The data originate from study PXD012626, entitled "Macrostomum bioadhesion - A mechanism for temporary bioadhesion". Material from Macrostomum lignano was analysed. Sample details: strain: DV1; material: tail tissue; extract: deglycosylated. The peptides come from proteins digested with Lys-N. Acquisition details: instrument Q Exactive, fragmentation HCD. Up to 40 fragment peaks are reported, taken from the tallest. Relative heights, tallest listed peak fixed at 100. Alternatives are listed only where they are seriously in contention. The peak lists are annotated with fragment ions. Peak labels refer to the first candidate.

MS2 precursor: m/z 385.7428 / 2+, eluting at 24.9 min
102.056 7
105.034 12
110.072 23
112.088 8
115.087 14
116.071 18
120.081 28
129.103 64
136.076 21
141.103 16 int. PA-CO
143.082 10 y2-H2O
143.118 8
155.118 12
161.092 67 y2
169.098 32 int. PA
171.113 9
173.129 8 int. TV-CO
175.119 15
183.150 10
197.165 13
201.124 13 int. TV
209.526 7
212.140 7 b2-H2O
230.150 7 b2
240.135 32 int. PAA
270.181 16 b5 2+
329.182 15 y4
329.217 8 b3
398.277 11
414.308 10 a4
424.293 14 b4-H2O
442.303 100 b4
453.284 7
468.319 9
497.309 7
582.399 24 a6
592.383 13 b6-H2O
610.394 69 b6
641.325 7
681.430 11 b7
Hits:
* KTVLPAAA, probability 0.99
Modifications: none
Matched intensity: 60%
Protein: Uncharacterized protein (BOX15_Mlig008774g1, A0A267G2B0)
Protein positions: 257-264
Order taken from the database: K1-T2